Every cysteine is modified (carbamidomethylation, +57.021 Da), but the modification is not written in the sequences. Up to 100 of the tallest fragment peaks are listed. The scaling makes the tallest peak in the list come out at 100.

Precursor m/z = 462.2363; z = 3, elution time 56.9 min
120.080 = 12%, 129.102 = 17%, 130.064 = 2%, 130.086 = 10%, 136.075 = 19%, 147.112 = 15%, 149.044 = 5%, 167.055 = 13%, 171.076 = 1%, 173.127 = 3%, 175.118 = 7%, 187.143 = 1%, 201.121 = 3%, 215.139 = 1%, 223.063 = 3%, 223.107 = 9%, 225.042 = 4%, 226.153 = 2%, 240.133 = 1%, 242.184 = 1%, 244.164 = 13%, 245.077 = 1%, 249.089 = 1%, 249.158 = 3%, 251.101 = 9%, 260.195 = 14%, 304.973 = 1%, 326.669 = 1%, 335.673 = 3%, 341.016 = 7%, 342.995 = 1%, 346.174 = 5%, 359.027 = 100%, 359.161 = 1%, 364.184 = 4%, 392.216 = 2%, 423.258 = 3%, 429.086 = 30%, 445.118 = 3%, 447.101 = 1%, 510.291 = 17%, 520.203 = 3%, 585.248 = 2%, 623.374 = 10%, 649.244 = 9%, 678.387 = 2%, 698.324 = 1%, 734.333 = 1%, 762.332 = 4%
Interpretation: M(ox)EKDELLSYIK
Match probability: 99%
Competing matches: nothing close
Modifications: oxidation on M1; Chemical formula: C61H101N13O21S; Theoretical neutral mass: 1383.6956 Da; Error: -6.1 ppm; Share of listed intensity explained: 35%; Backbone bonds with an ion: 7 of 10; Protein match: CCA tRNA nucleotidyltransferase 1, mitochondrial (Trnt1, Q8K1J6); Residues: 422-432; Protein's organism: Mus musculus; Measured neutral mass: 1383.687 Da; Order not shown by the fragments: M1-D4
Fragment assignments: Y immonium (136.08); y1-18 (129.10); y4 (510.29); y1 (147.11); y2 (260.20); y5 (623.37); y1-17 (130.09); b5 (649.24); internal LSY-18 (346.17); internal LSY (364.18); b6 (762.33); y3 (423.26); b4 (520.20); b5-64 (585.25); y2-18 (242.18); a6 (734.33); a2 (249.09)

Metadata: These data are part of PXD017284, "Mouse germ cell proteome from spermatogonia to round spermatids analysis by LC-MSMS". Sample species: Mus musculus. Sample conditions: material: male germ cells; fraction: fraction 2. Peptides were produced with trypsin as the protease. Instrument = Q Exactive HF; fragmentation = HCD.